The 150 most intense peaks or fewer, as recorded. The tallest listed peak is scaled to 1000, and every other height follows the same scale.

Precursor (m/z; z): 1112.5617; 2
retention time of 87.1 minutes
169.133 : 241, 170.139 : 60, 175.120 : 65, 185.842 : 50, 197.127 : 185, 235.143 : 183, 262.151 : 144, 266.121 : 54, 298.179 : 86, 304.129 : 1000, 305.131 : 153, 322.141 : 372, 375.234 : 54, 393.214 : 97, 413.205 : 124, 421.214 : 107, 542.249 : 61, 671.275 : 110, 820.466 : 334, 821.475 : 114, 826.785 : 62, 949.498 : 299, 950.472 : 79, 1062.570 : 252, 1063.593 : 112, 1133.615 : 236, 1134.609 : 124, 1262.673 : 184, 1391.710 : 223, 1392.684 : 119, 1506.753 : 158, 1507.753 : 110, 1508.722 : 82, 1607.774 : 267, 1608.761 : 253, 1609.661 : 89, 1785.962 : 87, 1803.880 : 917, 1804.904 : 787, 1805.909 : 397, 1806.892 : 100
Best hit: ASYVPVTDEEALEGFQLLSR
Reliability: 0.99
Modified residues: none | Elemental formula: C99H154N24O34 | Calculated monoisotopic mass: 2223.1059 Da | Cleavages seen: 12 of 19 | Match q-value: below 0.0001 | Protein: Tryptophan synthase beta chain (trpB, Q97P32) | Residues: 327-346 | Species: Streptococcus pneumoniae
Matched peaks: 169.133 (internal-VP-28), 175.120 (y1), 197.127 (internal-VP), 262.151 (y2), 304.129 (b3-18), 305.131 (b3-18 M+1), 322.141 (b3), 375.234 (y3), 393.214 (a4), 413.205 (internal-PVTD), 421.214 (b4), 820.466 (y7), 821.475 (y7 M+1), 949.498 (y8), 1133.615 (y10), 1134.609 (y10 M+1), 1262.673 (y11), 1391.710 (y12), 1506.753 (y13), 1507.753 (y13 M+1), 1607.774 (y14), 1803.880 (y16)

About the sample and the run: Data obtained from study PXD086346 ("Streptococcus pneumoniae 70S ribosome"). The specimen is from Streptococcus pneumoniae TIGR4. Sample details: strain: TIGR4; material: purified 70S ribosome; extract: in-gel trypsin digest, three gel slices. The proteins had been digested by trypsin. These spectra were measured on Q Exactive HF.